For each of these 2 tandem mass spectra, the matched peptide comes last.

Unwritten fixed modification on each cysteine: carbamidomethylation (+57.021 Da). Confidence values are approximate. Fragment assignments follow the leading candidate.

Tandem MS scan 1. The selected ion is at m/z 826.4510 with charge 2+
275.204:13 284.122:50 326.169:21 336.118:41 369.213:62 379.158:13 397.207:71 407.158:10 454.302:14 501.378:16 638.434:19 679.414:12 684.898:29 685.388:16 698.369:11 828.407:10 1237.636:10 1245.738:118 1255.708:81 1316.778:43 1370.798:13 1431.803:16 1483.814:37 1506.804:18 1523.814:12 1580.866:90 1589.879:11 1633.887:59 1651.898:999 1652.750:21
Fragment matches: 275.204 -> y_2, 1245.738 -> y_10, 1316.778 -> y_11, 1431.803 -> y_12, 336.118 -> b_3, 407.158 -> b_4, 379.158 -> a_4
Peptide call: GYDAPLCNLLLFKK, fairly high, 90%
Cleavages seen: 4 of 13
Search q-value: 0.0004
Precursor neutral mass: 1650.887 Da

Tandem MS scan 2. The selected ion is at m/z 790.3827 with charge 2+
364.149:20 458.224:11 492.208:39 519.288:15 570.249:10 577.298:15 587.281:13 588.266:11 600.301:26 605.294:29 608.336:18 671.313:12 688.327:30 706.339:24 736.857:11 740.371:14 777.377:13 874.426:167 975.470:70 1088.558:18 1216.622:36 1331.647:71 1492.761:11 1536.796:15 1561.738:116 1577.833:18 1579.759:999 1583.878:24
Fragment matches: 519.288 -> y_4, 777.377 -> y_6, 874.426 -> y_7, 975.470 -> y_8, 1088.558 -> y_9, 1216.622 -> y_10, 1331.647 -> y_11, 364.149 -> b_3, 492.208 -> b_4, 605.294 -> b_5, 706.339 -> b_6, 600.301 -> y_10-NH3^2, 587.281 -> b_5-H2O, 588.266 -> b_5-NH3, 688.327 -> b_6-H2O, 577.298 -> a_5, 1579.759 -> p, 458.224 -> int. DQLT
Peptide call: TFDQLTPEESKER, high, 99%
Cleavages seen: 7 of 12
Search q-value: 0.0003
Precursor neutral mass: 1578.751 Da

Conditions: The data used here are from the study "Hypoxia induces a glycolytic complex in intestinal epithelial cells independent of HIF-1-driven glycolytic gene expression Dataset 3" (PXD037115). Source organism: Homo sapiens. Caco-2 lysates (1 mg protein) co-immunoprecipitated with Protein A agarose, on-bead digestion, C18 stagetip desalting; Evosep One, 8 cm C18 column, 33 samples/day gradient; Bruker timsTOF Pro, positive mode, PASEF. Proteolysis was carried out with trypsin. Note that fragments of known charge are reported as if singly charged.